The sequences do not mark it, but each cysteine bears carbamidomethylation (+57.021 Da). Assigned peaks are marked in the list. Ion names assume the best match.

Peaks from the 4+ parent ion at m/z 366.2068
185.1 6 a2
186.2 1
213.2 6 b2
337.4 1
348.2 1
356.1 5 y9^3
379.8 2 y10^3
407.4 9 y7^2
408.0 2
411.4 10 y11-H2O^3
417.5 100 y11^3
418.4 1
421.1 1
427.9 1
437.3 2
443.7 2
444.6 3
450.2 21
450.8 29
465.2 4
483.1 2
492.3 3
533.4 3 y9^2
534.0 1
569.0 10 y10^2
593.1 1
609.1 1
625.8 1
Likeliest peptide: IVLAHDVHETTVK (prob. 0.99)
Formula: C65H108N18O20
Explained intensity: 65%
Cleavages seen: 4 of 12
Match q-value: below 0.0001
Order not fixed by the main ion series: I1-V2, H5-D6, V7-K13

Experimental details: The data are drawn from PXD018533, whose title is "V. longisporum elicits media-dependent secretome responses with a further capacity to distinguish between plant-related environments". The origin of the sample is Verticillium longisporum. The study compares the secreted proteins (exoproteome) of the vascular plant pathogen Verticillium longisporum grown in different media, including non-plant media, pectin-rich simulated xylem medium and xylem sap extracted from Brassica napus. Pre-grown mycelium was shifted into each medium for four days, and supernatant proteins were analysed by gel-based label-free LC-MS/MS. Conditions of this sample: strain: Vl43; material: culture supernatant (exoproteome); medium: simulated xylem medium; time: 4 days in test medium after 4 days pre-culture. Enzymatic digestion was performed using trypsin. Mass spectrometer LTQ Orbitrap Velos, fragmentation CID. MS2 resolution: low (0.5 m/z tolerance).